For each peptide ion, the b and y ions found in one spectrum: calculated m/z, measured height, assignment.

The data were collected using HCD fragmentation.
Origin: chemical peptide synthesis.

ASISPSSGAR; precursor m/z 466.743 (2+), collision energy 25
159.076: 8.00 "b2"
175.119: 3.00 "y1"
272.160: 10.00 "b3"
287.651: 33.01 "y6(2+)"
303.178: 2.00 "y3"
331.167: 16.00 "y7(2+)"
359.193: 25.00 "b4"
387.709: 7.00 "y8(2+)"
390.210: 2.00 "y4"
431.225: 3.00 "y9(2+)"
477.242: 5.00 "y5"
574.294: 100.00 "y6"
661.326: 72.02 "y7"
774.410: 11.00 "y8"
861.442: 2.00 "y9"

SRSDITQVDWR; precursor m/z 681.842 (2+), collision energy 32
175.119: 13.00 "y1"
244.140: 4.00 "b2"
331.172: 1.00 "b3"
361.198: 100.00 "y2"
446.199: 15.00 "b4"
476.225: 2.00 "y3"
559.283: 3.00 "b5"
575.294: 2.00 "y4"
638.326: 1.00 "y10(2+)"
660.331: 3.00 "b6"
703.352: 3.00 "y5"
788.390: 4.00 "b7"
804.400: 7.00 "y6"
887.458: 3.00 "b8"
917.484: 9.00 "y7"
1002.485: 64.99 "b9"
1032.511: 2.00 "y8"
1119.543: 8.00 "y9"
1188.564: 2.00 "b10"

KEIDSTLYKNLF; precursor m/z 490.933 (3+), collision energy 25
166.086: 100.00 "y1"
279.170: 6.82 "y2"
342.689: 9.09 "y5(2+)"
371.229: 4.54 "b3"
399.231: 6.82 "y6(2+)"
449.755: 2.27 "y7(2+)"
486.256: 15.91 "b4"
521.308: 22.73 "y4"
573.288: 22.73 "b5"
596.814: 25.00 "b10(2+)"
653.356: 31.81 "b11(2+)"
674.336: 68.16 "b6"
684.372: 90.92 "y5"
787.420: 20.46 "b7"
797.456: 18.18 "y6"
950.483: 13.64 "b8"
1078.578: 6.82 "b9"

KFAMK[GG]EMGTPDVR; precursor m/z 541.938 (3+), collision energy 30
175.119: 10.00 "y1"
243.637: 25.00 "y4(2+)"
274.187: 100.00 "y2"
276.171: 7.00 "b2"
294.161: 4.00 "y5(2+)"
347.208: 8.00 "b3"
360.697: 3.00 "b5(2+)"
388.192: 3.00 "y7(2+)"
389.214: 6.00 "y3"
425.218: 8.00 "b6(2+)"
478.248: 18.01 "b4"
486.267: 75.00 "y4"
490.738: 5.00 "b7(2+)"
519.249: 3.00 "b8(2+)"
569.773: 4.00 "b9(2+)"
573.782: 7.00 "y9(2+)"
587.315: 18.99 "y5"
618.299: 2.00 "b10(2+)"
639.302: 5.00 "y10(2+)"
644.336: 89.01 "y6"
674.821: 4.00 "y11(2+)"
720.386: 7.00 "b5"
748.355: 3.00 "y12(2+)"
775.377: 37.99 "y7"
849.429: 17.00 "b6"
904.419: 14.00 "y8"
980.469: 4.00 "b7"
1037.491: 4.00 "b8"
1138.538: 5.00 "b9"

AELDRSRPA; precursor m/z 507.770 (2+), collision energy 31
187.108: 45.00 "y2"
201.087: 40.99 "b2"
293.675: 83.98 "y5(2+)"
407.730: 60.99 "y7(2+)"
414.720: 62.01 "b7(2+)"
430.241: 16.00 "y4"
472.251: 100.00 "y8(2+)"

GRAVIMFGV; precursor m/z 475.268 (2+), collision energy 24
118.086: 20.00 "y1"
175.108: 75.00 "y2"
314.684: 4.00 "b6(2+)"
322.176: 36.01 "y3"
384.235: 7.00 "b4"
388.218: 9.00 "b7(2+)"
416.729: 8.00 "b8(2+)"
453.217: 7.00 "y4"
497.319: 25.00 "b5"
566.301: 1.00 "y5"
628.360: 99.02 "b6"
736.406: 18.01 "y7"
775.428: 100.00 "b7"
832.450: 52.98 "b8"